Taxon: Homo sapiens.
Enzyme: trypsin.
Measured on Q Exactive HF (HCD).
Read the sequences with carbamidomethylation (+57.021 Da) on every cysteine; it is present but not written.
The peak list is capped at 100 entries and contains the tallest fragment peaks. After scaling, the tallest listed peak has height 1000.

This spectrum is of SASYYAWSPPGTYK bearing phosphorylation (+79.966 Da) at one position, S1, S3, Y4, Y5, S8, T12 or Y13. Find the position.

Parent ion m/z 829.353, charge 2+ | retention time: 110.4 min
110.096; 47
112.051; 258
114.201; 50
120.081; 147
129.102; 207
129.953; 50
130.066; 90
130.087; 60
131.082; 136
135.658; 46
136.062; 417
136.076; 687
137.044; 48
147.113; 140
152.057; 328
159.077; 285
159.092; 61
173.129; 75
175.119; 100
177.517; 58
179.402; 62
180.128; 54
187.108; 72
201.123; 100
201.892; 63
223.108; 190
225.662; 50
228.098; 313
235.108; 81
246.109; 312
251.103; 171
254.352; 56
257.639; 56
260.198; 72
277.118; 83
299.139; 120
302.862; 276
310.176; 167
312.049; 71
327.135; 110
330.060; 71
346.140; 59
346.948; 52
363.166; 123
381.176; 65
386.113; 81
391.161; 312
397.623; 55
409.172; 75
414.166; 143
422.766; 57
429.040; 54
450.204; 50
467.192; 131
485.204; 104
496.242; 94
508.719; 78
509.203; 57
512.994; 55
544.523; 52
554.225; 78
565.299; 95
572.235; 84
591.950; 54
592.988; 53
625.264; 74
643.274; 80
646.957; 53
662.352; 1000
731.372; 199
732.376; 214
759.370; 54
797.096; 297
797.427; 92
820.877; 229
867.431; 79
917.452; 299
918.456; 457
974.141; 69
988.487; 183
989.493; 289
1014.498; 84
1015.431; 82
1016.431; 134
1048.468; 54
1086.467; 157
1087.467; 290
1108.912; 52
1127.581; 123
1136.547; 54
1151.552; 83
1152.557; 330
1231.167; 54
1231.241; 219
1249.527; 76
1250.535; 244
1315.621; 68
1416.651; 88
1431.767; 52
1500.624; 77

Supporting ion data: b5 at 572.235, y8 at 1015.431 and y9 at 1086.467. Fit: S8, not Y5. Ion(s) b5 at 572.235, y8 at 1015.431 and y9 at 1086.467: match for S8, no match for Y4. y5 at 565.299 and y6 at 662.352: consistent with S8, not with T12. site: S8 | peptide: SASYYAWS[+79.9663]PPGTYK.

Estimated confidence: very strong, 99%
Assigned peaks:
y6: 662.352
imm Y: 136.076
b3-18: 228.098
b3: 246.109
b4-18: 391.161
y8-98: 917.452
b2: 159.077
y1-18: 129.102
y7-98: 731.372
y9-98: 988.487
y2: 310.176
y9: 1086.467
SYY internal: 414.166
y1: 147.113
a2: 131.082
ASYY internal: 485.204
y5: 565.299
b5: 572.235
y10-98: 1151.552
y8: 1015.431
b6: 643.274
b5-18: 554.225
y10: 1249.527
b4: 409.172
y10^2: 625.264
a4: 381.176
imm W: 159.092
y1-17: 130.087